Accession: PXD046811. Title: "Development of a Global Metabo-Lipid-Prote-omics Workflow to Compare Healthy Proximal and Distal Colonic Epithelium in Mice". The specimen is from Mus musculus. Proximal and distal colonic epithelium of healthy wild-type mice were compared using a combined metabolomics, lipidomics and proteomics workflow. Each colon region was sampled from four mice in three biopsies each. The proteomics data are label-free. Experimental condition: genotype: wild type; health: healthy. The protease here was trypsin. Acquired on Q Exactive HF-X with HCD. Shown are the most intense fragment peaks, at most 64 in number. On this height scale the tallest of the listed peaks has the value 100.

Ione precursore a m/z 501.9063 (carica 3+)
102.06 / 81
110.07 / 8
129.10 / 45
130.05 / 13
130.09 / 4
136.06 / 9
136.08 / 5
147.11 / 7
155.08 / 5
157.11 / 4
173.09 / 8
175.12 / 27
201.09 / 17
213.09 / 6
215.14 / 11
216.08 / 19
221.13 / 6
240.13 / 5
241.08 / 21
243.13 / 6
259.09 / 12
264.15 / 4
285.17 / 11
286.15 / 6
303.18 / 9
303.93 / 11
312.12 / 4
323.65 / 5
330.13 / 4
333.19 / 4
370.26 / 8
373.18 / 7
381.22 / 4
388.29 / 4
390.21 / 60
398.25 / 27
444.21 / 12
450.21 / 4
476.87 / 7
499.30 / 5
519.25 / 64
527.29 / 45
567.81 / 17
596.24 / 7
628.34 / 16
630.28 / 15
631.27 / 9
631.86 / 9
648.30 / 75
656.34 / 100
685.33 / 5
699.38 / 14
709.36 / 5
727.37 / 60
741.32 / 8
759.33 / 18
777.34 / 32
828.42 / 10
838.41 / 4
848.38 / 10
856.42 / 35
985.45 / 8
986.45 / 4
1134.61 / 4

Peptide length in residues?
12 residues.

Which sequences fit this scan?
RQLEEAEEESQR (prob. 99%)

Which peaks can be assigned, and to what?
656.34 b5, 102.06 Imm-E, 648.30 y5, 519.25 y4, 727.37 b6, 390.21 y3, 527.29 b4, 856.42 b7, 777.34 y6, 175.12 y1, 398.25 b3, 241.08 int EE-H2O, 759.33 y6-H2O, 201.09 int EA, 628.34 a5, 630.28 y5-H2O, 699.38 a6, 259.09 int EE, 215.14 int LE-CO, 285.17 b2, 848.38 y7, 828.42 a7, 303.18 y2, 631.27 y5-NH3, 173.09 int EA-CO, 985.45 b8, 370.26 a3, 373.18 y3-NH3, 286.15 y2-NH3, 243.13 int LE, 499.30 a4, 709.36 b6-H2O, 264.15 b4++, 312.12 int EEA-H2O, 838.41 b7-H2O, 330.13 int EEA, 381.22 b3-NH3, 157.11 y1-H2O

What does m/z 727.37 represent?
What appears at m/z 727.37 is b6, namely the first 6 residues (RQLEEA), charge 1+.

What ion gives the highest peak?
The ion b5 gives the peak at m/z 656.34; it corresponds to the first 5 residues (RQLEE), charge 1+.

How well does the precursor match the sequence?
We calculate m/z 501.9060, so the error is +0.6 ppm.

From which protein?
Myosin-11 (Myh11, Q69ZX3), residues 1896 to 1907.